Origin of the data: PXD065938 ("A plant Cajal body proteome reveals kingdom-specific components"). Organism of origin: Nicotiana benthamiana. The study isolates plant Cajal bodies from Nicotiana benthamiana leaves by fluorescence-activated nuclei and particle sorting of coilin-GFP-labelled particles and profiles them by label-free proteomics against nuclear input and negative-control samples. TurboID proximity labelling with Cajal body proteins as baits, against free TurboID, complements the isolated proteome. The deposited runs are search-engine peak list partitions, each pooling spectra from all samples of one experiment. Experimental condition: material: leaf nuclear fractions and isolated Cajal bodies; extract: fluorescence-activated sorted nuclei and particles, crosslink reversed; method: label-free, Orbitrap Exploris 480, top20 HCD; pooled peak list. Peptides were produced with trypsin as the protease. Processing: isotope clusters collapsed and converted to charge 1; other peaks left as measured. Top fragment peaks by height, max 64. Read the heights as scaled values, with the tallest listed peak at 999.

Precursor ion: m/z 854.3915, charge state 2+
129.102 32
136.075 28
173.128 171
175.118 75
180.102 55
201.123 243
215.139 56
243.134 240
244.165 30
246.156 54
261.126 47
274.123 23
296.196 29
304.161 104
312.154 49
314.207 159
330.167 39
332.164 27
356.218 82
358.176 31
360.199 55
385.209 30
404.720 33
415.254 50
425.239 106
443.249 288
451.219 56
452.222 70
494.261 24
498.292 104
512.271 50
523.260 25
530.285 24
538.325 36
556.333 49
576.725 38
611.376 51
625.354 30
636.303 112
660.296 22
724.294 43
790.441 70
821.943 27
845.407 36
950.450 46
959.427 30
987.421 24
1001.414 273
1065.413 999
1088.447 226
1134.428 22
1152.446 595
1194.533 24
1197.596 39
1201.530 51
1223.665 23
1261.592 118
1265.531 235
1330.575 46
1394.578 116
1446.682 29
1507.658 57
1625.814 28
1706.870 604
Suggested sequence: SIIELSPEDM(+15.99)ASDER, 99%
Mods: oxidation on M10
Precursor mass error: +0.9 ppm
Explained intensity: 69%
Cleavages seen: 8 of 14
Observed mass: 1706.768 Da
Explained peaks: 175.118 is y1; 304.161 is y2; 724.294 is y6; 1065.413 is y9; 1152.446 is y10; 576.725 is y10^2; 1265.531 is y11; 1394.578 is y12; 1507.658 is y13; 201.123 is b2; 314.207 is b3; 443.249 is b4; 556.333 is b5; 660.296 is y6-CH4SO; 1001.414 is y9-CH4SO; 1088.447 is y10-CH4SO; 1134.428 is y10-H2O; 1201.530 is y11-CH4SO; 1330.575 is y12-CH4SO; 296.196 is b3-H2O; 425.239 is b4-H2O; 538.325 is b5-H2O; 625.354 is b6-H2O; 173.128 is a2; 415.254 is a4; 215.139 is int IE-CO; 243.134 is int IE; 312.154 is int ELS-H2O; 330.167 is int ELS; 356.218 is int IIE